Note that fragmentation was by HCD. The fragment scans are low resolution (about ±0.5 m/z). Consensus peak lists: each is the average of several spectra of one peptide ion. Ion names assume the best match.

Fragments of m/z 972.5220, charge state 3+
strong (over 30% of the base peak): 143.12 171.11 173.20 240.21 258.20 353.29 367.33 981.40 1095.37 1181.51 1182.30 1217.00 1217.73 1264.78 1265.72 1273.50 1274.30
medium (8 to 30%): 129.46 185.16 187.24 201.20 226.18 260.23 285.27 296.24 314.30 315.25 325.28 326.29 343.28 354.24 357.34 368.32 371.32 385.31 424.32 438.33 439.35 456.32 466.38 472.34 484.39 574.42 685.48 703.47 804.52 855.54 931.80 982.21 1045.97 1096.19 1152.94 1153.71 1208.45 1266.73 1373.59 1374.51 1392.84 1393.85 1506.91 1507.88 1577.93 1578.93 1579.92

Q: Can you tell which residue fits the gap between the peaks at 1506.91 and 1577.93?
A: Peak-to-peak difference 71.02; matches alanine (A), residue mass 71.04.

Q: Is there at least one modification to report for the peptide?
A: No, none.

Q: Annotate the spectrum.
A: 260.23 = y2 +IK | 574.42 = y4 +WQ | 703.47 = y5 +E | 804.52 = y6 +T | 1264.78 = y10 | 1392.84 = y11 +K | 1506.91 = y12 +N | 1577.93 = y13 +A | 931.80 = y16^2 +GQV | 981.40 = y17^2 +V | 1045.97 = y18^2 +E | 1095.37 = y19^2 +V | 1152.94 = y20^2 +D | 1181.51 = y21^2 +G | 1217.00 = y22^2 +A | 1273.50 = y23^2 +L | 1373.59 = y25^2 +SI | 171.11 = b2 +AV | 258.20 = b3 +S | 371.32 = b4 +I | 484.39 = b5 +L | 685.48 = y5-H2O | 240.21 = b3-H2O | 353.29 = b4-H2O | 466.38 = b5-H2O | 143.12 = a2 | 343.28 = a4 | 354.24 = b4-H2O M+1 | 1265.72 = y10 M+1 | 1393.85 = y11 M+1 | 1507.88 = y12 M+1 | 1578.93 = y13 M+1

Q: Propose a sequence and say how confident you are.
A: AVSILAGDVEVGQVANKPSYITEWQIK
Conf.: 0.99

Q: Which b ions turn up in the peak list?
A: b2, b3, b4 and b5.

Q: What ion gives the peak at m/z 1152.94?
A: The m/z 1152.94 peak is y20^2, meaning the last 20 residues (DVEVGQVANKPSYITEWQIK), charge 2+.

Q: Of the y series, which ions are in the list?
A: y2, y4, y5, y6, y10, y11, y12, y13, y16, y17, y18, y19, y20, y21, y22, y23 and y25.